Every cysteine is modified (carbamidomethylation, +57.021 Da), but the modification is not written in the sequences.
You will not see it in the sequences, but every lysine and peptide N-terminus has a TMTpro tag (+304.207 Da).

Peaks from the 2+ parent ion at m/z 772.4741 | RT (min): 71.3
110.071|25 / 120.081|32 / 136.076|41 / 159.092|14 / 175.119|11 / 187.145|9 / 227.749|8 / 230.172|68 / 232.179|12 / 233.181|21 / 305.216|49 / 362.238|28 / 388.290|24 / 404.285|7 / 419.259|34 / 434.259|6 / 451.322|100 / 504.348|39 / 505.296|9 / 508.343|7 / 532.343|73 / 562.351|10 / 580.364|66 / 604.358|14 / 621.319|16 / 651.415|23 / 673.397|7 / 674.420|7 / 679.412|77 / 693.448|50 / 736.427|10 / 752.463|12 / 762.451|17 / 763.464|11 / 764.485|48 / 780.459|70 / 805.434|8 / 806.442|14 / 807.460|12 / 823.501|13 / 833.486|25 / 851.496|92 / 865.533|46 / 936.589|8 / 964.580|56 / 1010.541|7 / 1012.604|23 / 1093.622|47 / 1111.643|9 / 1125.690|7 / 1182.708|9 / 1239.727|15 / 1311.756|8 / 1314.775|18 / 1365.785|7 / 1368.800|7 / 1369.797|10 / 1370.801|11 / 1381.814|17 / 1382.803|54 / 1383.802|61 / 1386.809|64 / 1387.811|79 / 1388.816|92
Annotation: 451.32 y1, 580.36 y2, 693.45 y3, 764.49 y4, 865.53 y5, 1012.60 y6, 1125.69 y7, 1182.71 y8, 362.24 b1, 419.26 b2, 532.34 b3, 679.41 b4, 780.46 b5, 851.50 b6, 964.58 b7, 1093.62 b8, 562.35 y2-H2O, 762.45 b5-H2O, 833.49 b6-H2O, 504.35 a3, 651.42 a4, 752.46 a5, 823.50 a6, 936.59 a7, 763.46 parent-H2O++, 120.08 imm. F, 305.22 cleaved tag
Candidate: GGLFTALEK
P(correct): 99%
Runners-up: -
Intensity explained: 57% | Bonds covered: 8 of 8 | Protein's organism: Homo sapiens | Measured neutral mass: 1542.934 Da | Stretches of unproven order: none

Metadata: Taxon: Homo sapiens. The sample: material: cells. The proteins were cleaved with trypsin. Method used for fragmentation: HCD.